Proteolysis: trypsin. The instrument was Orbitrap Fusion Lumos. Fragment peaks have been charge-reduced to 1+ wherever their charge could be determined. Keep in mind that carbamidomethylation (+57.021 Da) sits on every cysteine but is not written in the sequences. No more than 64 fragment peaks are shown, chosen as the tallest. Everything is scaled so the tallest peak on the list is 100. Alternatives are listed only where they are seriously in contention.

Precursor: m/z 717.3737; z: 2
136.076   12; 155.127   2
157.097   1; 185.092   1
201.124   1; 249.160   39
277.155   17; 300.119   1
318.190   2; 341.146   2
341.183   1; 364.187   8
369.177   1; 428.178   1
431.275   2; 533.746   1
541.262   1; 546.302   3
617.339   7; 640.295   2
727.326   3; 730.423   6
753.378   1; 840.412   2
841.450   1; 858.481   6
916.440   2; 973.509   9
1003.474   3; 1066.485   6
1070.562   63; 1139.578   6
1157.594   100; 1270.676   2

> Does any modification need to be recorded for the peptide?
Yes - a heavy SILAC label on K12.

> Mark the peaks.
imm(Y) (136.076) | y_1+ (155.127) | int. SP-CO (157.097) | int. SP (185.092) | int. IS (201.124) | a_2+ (249.160) | b_2+ (277.155) | int. SPD (300.119) | y_2+ (318.190) | int. PDQ (341.146) | b_3+ (364.187) | int. SPDQ (428.178) | y_3+ (431.275) | y_4+ (546.302) | y_5+ (617.339) | int. PDQLAD (640.295) | y_6+ (730.423) | y_7-NH3+ (841.450) | y_7+ (858.481) | y_8+ (973.509) | b_9+ (1003.474) | y_9+ (1070.562) | y_10-H2O+ (1139.578) | y_10+ (1157.594) | y_11+ (1270.676)

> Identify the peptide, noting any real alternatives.
YISPDQLADLYK[+8.0142] (very high, 99%)

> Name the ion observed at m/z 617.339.
The ion y_5+ gives the peak at m/z 617.339; it corresponds to the last 5 residues (ADLYK), charge 1+.

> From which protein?
Alpha-enolase (ENO1, P06733), residues 270 to 281.

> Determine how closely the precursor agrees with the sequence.
Calc. m/z 717.3737, error -0.1 ppm.

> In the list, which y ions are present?
y1, y2, y3, y4, y5, y6, y7, y8, y9, y10 and y11.